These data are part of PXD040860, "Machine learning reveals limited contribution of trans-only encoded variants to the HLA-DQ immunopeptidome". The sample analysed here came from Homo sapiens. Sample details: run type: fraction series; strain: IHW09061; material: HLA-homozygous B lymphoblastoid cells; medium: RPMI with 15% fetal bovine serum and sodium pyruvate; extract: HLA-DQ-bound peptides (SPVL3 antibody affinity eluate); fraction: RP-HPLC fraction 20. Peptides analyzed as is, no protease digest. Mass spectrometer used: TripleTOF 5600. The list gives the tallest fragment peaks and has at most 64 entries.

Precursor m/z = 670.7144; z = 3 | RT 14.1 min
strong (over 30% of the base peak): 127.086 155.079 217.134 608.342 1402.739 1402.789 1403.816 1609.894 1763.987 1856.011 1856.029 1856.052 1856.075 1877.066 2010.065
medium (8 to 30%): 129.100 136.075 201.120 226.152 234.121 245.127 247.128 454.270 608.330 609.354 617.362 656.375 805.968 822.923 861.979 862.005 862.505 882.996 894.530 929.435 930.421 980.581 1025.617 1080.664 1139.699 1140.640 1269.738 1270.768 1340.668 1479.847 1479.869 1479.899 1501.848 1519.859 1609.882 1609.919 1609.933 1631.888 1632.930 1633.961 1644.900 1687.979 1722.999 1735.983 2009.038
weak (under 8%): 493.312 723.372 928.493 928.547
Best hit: GPPKLDIRKEEKQIMID
Confidence: probable
Chemical formula: C88H152N24O27S; Theoretical neutral mass: 2009.0979 Da; Precursor mass error: +11.6 ppm; Matched intensity: 38%; Cleavages seen: 7 of 16; From protein: Interferon gamma receptor 1 (IFNGR1, P15260); Species: Homo sapiens; Residues whose order the peaks leave open: G1-P2, P3-L5, I7-Q13
Peak assignments: b16 (1877.066) | a2 (127.086) | y15 (1856.029) | b6 (608.342) | b15 (1763.987) | b2 (155.079) | y11 (1402.789) | a15 (1735.983) | b14 (1632.930) | y2 (247.128) | b13-H2O (1501.848) | b13 (1519.859) | b3-H2O (234.121) | b6+i (609.354) | int PKLD (454.270) | b5 (493.312)